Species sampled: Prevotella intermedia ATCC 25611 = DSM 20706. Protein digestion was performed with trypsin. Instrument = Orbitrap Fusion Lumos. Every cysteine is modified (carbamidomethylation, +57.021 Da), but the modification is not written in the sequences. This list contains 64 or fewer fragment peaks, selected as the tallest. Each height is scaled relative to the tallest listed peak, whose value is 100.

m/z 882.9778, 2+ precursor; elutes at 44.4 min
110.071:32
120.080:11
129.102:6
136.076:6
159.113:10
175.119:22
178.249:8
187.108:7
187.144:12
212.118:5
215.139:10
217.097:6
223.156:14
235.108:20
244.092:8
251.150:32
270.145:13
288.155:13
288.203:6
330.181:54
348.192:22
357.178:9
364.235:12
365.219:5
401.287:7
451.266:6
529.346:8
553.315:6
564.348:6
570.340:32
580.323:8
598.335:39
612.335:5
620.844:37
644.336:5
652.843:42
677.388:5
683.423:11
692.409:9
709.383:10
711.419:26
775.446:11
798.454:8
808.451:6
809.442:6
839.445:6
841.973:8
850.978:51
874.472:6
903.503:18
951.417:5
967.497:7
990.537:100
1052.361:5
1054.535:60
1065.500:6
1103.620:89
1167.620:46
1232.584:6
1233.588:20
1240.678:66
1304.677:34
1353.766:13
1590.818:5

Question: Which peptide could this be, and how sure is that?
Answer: FSLLHLSQM(+15.99)YQIIR
Match probability: 99%
Not ruled out: nothing close

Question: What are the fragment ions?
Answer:
110.071 H immonium
120.080 F immonium
136.076 Y immonium
175.119 y1
217.097 b2-H2O
223.156 int(LH-CO)
235.108 b2
251.150 int(LH)
288.203 y2
330.181 b3-H2O
348.192 b3
364.235 int(LLH)
401.287 y3
451.266 int(SLLH)
529.346 y4
570.340 a5
580.323 b5-H2O
598.335 b5
620.844 y10-CH4SO²⁺
644.336 y10-NH3²⁺
652.843 y10²⁺
677.388 y11-CH4SO²⁺
683.423 a6
692.409 y5
709.383 y11²⁺
711.419 b6
775.446 y6-CH4SO
798.454 b7
809.442 y13²⁺
839.445 y6
850.978 precursor-CH4SO²⁺
874.472 precursor-NH3²⁺
903.503 y7-CH4SO
967.497 y7
990.537 y8-CH4SO
1054.535 y8
1103.620 y9-CH4SO
1167.620 y9
1240.678 y10-CH4SO
1304.677 y10
1353.766 y11-CH4SO

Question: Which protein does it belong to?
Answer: Probable glycosyltransferase family 4 (PIOMA14_I_0539, A0A0S3UI20), residues 311 to 324.